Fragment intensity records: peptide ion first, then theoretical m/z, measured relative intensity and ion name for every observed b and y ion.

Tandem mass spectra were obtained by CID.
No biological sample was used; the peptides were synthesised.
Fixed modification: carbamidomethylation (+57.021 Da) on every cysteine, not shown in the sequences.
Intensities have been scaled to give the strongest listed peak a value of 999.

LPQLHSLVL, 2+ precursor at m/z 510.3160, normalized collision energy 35
211.144 12 b2
231.170 79 y2
295.176 1 b5++
338.692 28 b6++
339.203 28 b3
341.218 13 y6++
344.254 8 y3
395.235 67 b7++
405.248 19 y7++
431.286 124 y4
444.769 999 b8++
452.287 45 b4
453.774 242 y8++
568.345 19 y5
589.346 72 b5
676.378 45 b6
681.429 21 y6
789.462 155 b7
809.488 27 y7
888.530 173 b8
906.541 27 y8

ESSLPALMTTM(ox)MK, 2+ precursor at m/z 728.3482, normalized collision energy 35
217.082 4 b2
278.153 1 y2
304.114 25 b3
417.198 75 b4
425.189 22 y3
436.208 1 y7++
514.251 7 b5
520.253 245 y9++
526.236 68 y4
576.795 48 y10++
585.288 19 b6
620.311 33 y11++
627.284 157 y5
698.372 63 b7
758.325 252 y6
829.412 37 b8
871.409 120 y7
930.460 26 b9
942.446 43 y8
1031.508 7 b10
1039.498 999 y9
1152.583 21 y10
1178.543 2 b11
1239.615 19 y11
1309.584 20 b12
1326.647 4 y12

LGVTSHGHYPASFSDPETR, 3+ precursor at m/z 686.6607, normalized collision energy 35
251.635 6 y4++
270.181 8 b3
276.167 156 y2
298.164 3 b6++
309.148 5 y5++
371.229 13 b4
395.204 37 b8++
405.209 13 y3
426.198 17 y7++
458.261 16 b5
476.735 234 b9++
502.262 999 y4
505.233 10 y9++
525.262 69 b10++
553.759 835 y10++
560.780 382 b11++
595.320 254 b6
604.296 209 b12++
617.289 134 y5
635.291 239 y11++
652.341 16 b7
677.831 141 b13++
703.820 13 y12++
704.321 280 y6
732.331 57 y13++
789.400 194 b8
827.386 7 b16++
851.389 204 y7
938.421 324 y8
942.432 11 b18++
944.435 28 y17++
952.464 662 b9
972.945 53 y18++
1009.458 86 y9
1049.516 6 b10
1106.511 200 y10
1120.553 22 b11
1207.585 6 b12
1269.575 12 y11
1406.634 2 y12
1441.686 1 b14
1556.713 4 b15

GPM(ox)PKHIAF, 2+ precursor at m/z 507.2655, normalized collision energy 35
155.081 5 b2
166.086 49 y1
237.123 94 y2
244.137 1 y4++
264.136 1 b5++
302.117 17 b3
308.184 1 y5++
332.665 17 b6++
350.207 13 y3
356.711 2 y6++
389.207 168 b7++
399.170 4 b4
424.726 999 b8++
430.228 17 y7++
478.755 13 y8++
487.266 14 y4
527.265 7 b5
615.361 2 y5
664.324 57 b6
712.414 89 y6
777.408 134 b7
848.445 18 b8
859.449 9 y7

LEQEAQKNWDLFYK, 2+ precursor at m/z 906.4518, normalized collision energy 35
310.176 286 y2
371.193 104 b3
414.217 57 b7++
457.245 377 y3
471.238 9 b8++
493.243 46 y7++
500.235 155 b4
557.290 49 y8++
564.278 45 b9++
570.329 991 y4
571.272 406 b5
621.319 265 y9++
621.791 265 b10++
678.333 168 b11++
685.356 219 y5
699.331 218 b6
721.359 169 y11++
785.388 879 y12++
827.426 142 b7
833.399 160 b13++
871.435 946 y6
941.469 140 b8
985.478 782 y7
1113.573 583 y8
1127.548 133 b9
1241.631 232 y9
1242.575 999 b10
1312.668 363 y10
1355.659 260 b11
1441.711 170 y11
1502.727 295 b12
1665.791 67 b13

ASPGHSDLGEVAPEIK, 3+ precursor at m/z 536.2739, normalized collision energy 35
159.076 29 b2
195.123 3 y3++
225.608 3 b5++
243.650 17 y4++
256.129 2 b3
260.197 82 y2
279.168 16 y5++
313.151 3 b4
326.638 3 b7++
328.703 83 y6++
383.180 51 b8++
389.239 20 y3
393.224 16 y7++
411.691 55 b9++
421.735 61 y8++
450.210 16 b5
476.212 409 b10++
478.277 95 y9++
486.292 469 y4
525.746 484 b11++
557.329 599 y5
561.265 201 b12++
579.306 16 y11++
609.791 6 b13++
647.836 11 y12++
652.269 32 b7
656.398 414 y6
674.312 134 b14++
676.346 21 y13++
724.873 999 y14++
730.854 45 b15++
765.353 80 b8
768.389 18 y15++
785.440 48 y7
822.374 48 b9
842.462 51 y8
951.417 114 b10
955.546 1 y9
1050.485 11 b11
1121.522 18 b12
1157.605 1 y11

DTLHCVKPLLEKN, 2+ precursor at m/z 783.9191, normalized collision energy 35
261.156 27 y2
330.166 5 b3
357.213 7 y6++
390.198 27 y3
421.261 17 y7++
467.225 97 b4
476.239 5 b8++
503.282 30 y4
550.810 17 y9++
589.324 22 b10++
616.366 20 y5
619.340 179 y10++
627.255 115 b5
653.845 193 b11++
675.882 79 y11++
713.419 213 y6
717.892 999 b12++
726.324 746 b6
726.406 746 y12++
841.514 97 y7
854.419 97 b7
940.583 80 y8
951.472 25 b8
1064.556 79 b9
1100.613 140 y9
1177.640 142 b10
1237.672 28 y10
1306.682 139 b11
1350.756 1 y11
1434.777 2 b12
1451.804 1 y12

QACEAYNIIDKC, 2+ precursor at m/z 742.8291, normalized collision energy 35
307.143 501 y2
360.134 61 b3
422.170 789 y3
463.226 20 y7++
489.176 20 b4
498.745 41 y8++
535.254 999 y4
560.213 132 b5
563.266 35 y9++
643.281 580 y10++
648.339 429 y5
653.808 43 b11++
678.800 121 y11++
723.277 182 b6
762.381 646 y6
837.320 73 b7
925.445 629 y7
950.404 242 b8
996.482 454 y8
1063.488 251 b9
1125.525 175 y9
1178.515 242 b10
1285.555 214 y10
1306.610 68 b11

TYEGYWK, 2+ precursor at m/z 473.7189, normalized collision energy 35
147.113 9 y1
265.118 427 b2
277.142 3 y4++
333.192 39 y2
341.663 2 y5++
394.161 84 b3
423.195 52 y6++
451.182 12 b4
496.255 23 y3
553.277 359 y4
614.246 12 b5
682.320 999 y5
800.325 16 b6
845.383 71 y6

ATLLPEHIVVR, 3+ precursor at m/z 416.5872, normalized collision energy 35
173.092 75 b2
175.119 238 y1
187.132 29 y3++
274.187 15 y2
286.176 51 b3
312.203 35 y5++
373.256 117 y3
376.724 21 y6++
399.260 309 b4
425.251 314 y7++
438.253 21 b8++
481.793 315 y8++
486.340 18 y4
537.321 40 b10++
538.335 999 y9++
623.399 10 y5
625.356 1 b6
752.441 1 y6
849.494 8 y7

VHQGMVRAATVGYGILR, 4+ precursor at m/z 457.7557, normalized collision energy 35
144.605 3 y2++
175.119 140 y1
183.100 75 b3++
201.147 50 y3++
229.658 136 y4++
237.135 26 b2
270.146 13 b7+++
277.131 10 b5++
288.203 347 y2
293.825 15 b8+++
311.190 307 y5++
317.504 6 b9+++
339.700 238 y6++
351.187 62 b10+++
365.193 29 b3
384.210 50 b11+++
389.235 40 y7++
401.287 231 y3
403.217 272 b12+++
404.716 15 b7++
422.215 51 b4
425.923 40 y12+++
440.235 274 b8++
458.309 1 y4
475.753 22 b9++
476.579 356 b14+++
514.273 239 b15+++
526.277 293 b10++
531.296 26 y15+++
551.968 74 b16+++
553.255 26 b5
575.811 435 b11++
576.982 79 y16+++
604.322 999 b12++
621.372 149 y5
638.380 29 y12++
652.324 13 b6
678.393 80 y6
685.854 327 b13++
714.364 296 b14++
732.411 50 y14++
770.906 12 b15++
777.462 1 y7
796.440 2 y15++
808.425 1 b7
950.499 1 b9
1051.547 1 b10

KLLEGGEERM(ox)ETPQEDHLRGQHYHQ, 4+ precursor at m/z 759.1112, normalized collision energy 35
224.103 6 y3++
238.110 1 y5+++
242.186 9 b2
257.117 1 y6+++
271.171 1 b5++
284.135 52 y2
299.682 2 b6++
309.151 3 y7+++
338.186 10 b9+++
355.270 22 b3
364.203 1 b7++
385.172 2 y6++
387.197 2 b10+++
392.532 4 y9+++
430.212 7 b11+++
447.199 35 y3
463.223 3 y7++
484.313 22 b4
496.245 1 b13+++
506.775 10 b9++
516.575 9 y12+++
519.765 12 y8++
538.931 5 b14+++
541.334 10 b5
580.292 12 b10++
582.608 14 y14+++
584.258 22 y4
588.294 176 y9++
598.356 10 b6
620.288 3 b16+++
625.622 10 y15+++
644.814 32 b11++
645.808 88 y10++
665.974 14 b17+++
674.634 13 y16+++
695.338 69 b12++
712.316 36 y5
726.668 35 y17+++
727.398 280 b7
743.864 999 b13++
769.682 136 y18+++
774.359 6 y12++
807.893 8 b14++
812.696 27 y19+++
822.885 91 y13++
831.703 40 y20+++
850.711 222 y21+++
856.441 25 b8
872.415 87 b15++
873.409 132 y14++
893.725 92 y22+++
925.439 129 y7
929.928 209 b16++
931.420 630 y23+++
937.930 14 y15++
998.457 12 b17++
1011.448 8 y16++
1012.542 24 b9
1038.523 11 y8
1055.000 5 b18++
1089.498 9 y17++
1154.020 5 y18++
1159.578 5 b10
1161.561 5 b20++
1175.582 6 y9
1218.541 4 y19++
1225.590 6 b21++
1247.052 2 y20++
1275.562 2 y21++
1288.620 5 b11
1290.609 6 y10
1375.651 11 b23++
1389.668 7 b12
1419.651 2 y11
1486.721 1 b13
1644.763 1 y13
1858.849 1 b16

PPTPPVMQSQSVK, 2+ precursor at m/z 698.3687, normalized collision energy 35
195.113 2 b2
246.181 13 y2
296.160 133 b3
333.213 29 y3
338.685 1 y6++
393.213 4 b4
404.205 1 y7++
461.272 13 y4
490.266 4 b5
502.266 68 y9++
548.304 58 y5
550.792 999 y10++
589.334 101 b6
601.316 70 y11++
649.842 114 y12++
676.362 224 y6
720.375 58 b7
807.403 82 y7
848.433 88 b8
906.471 42 y8
935.466 40 b9
1003.524 211 y9
1063.524 45 b10
1100.577 563 y10
1150.556 48 b11
1201.625 89 y11
1249.625 81 b12
1298.677 46 y12

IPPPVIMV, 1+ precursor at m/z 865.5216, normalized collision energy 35
249.127 1 y2
308.197 12 b3
362.211 4 y3
405.250 2 b4
461.279 1 y4
504.318 206 b5
558.332 26 y5
617.402 259 b6
655.385 999 y6
748.443 221 b7
752.438 507 y7